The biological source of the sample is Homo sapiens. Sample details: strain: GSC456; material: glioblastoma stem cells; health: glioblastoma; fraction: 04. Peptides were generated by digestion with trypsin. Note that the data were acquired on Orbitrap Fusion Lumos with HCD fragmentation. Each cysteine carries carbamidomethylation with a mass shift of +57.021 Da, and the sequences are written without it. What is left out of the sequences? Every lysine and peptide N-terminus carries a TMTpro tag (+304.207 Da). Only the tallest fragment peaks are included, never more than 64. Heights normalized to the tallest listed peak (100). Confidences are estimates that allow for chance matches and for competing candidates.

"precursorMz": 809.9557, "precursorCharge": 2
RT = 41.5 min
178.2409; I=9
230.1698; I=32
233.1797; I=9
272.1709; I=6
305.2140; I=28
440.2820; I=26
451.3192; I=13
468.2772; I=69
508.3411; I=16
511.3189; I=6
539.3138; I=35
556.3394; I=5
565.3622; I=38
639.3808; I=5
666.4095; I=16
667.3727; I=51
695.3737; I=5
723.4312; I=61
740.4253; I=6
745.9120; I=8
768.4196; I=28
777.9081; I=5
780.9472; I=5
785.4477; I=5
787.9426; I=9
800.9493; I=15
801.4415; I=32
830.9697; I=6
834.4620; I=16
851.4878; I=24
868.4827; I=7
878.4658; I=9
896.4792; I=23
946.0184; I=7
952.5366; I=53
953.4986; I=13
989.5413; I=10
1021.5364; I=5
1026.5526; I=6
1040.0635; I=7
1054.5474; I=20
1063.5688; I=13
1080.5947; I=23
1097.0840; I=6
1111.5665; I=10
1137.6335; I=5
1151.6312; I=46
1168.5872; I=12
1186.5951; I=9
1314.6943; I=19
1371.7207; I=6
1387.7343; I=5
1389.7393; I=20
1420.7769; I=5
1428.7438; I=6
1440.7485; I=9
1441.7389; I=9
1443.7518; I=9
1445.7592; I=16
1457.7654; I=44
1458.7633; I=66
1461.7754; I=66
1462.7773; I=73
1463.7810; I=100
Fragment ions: 305.2140 whole tag; 440.2820 a1; 451.3192 y1; 468.2772 b1; 508.3411 y2; 511.3189 a2; 539.3138 b2; 565.3622 y3; 639.3808 a3; 666.4095 y4; 667.3727 b3; 723.4312 y5; 740.4253 a4; 768.4196 b4; 800.9493 precursor-H2O(2+); 801.4415 precursor-NH3(2+); 834.4620 y6-NH3; 851.4878 y6; 868.4827 a5; 878.4658 b5-H2O; 896.4792 b5; 952.5366 y7; 953.4986 b6; 1026.5526 a7; 1054.5474 b7; 1063.5688 y8-NH3; 1080.5947 y8; 1111.5665 b8; 1151.6312 y9; 1168.5872 b9
Likeliest peptide: YAQTQGTGGK - 0.99
Elemental formula: C58[13C]14H117N15[15N]4O22; Theoretical neutral mass: 1617.8972 Da; Error: -0.2 ppm; Share of listed intensity explained: 54%; Cleavages seen: 9 of 9; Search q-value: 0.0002